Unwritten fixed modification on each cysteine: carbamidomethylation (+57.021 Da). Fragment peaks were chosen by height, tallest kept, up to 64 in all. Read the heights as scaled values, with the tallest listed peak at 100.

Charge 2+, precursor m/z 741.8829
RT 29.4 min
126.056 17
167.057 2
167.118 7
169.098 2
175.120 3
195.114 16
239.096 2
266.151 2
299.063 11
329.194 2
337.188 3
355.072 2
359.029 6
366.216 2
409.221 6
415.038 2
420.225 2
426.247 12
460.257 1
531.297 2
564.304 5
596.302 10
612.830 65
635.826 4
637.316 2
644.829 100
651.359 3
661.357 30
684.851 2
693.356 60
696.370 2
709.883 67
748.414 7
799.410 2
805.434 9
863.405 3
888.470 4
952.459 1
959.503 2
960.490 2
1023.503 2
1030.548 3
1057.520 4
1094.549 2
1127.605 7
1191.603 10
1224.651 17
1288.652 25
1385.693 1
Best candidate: PPPPAAM[Oxidation]GPPGAPPGR (very high)
Mods: oxidation on M7 | Formula: C66H103N19O18S | Monoisotopic mass: 1481.7449 Da | Precursor error: +4.3 ppm | Explained intensity: 89% | From protein: Segment polarity protein dishevelled homolog DVL-3 (DVL3, Q92997) | Organism: Homo sapiens | Observed mass: 1481.751 Da | Order taken from the database: P10-A12, P14-G15
Fragment matches:
644.829  y14(2+)
709.883  precursor-64(2+)
612.830  y14-64(2+)
693.356  y15(2+)
661.357  y15-64(2+)
1288.652  y14
1224.651  y14-64
195.114  b2
426.247  y4
596.302  y13(2+)
1191.603  y13
805.434  y9
167.118  a2
1127.605  y13-64
748.414  y8
409.221  y4-17
564.304  y13-64(2+)
888.470  y10-64
1057.520  b12
175.120  y1
651.359  y7
337.188  internal-PPAA
1030.548  y12-64
959.503  y11-64
1023.503  y11
531.297  b6
266.151  internal-PPA
420.225  internal-PPGAP
1094.549  y12
329.194  y3
169.098  internal-PA
460.257  b5
1385.693  y15

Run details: Species: Homo sapiens. Peptides were fragmented with HCD.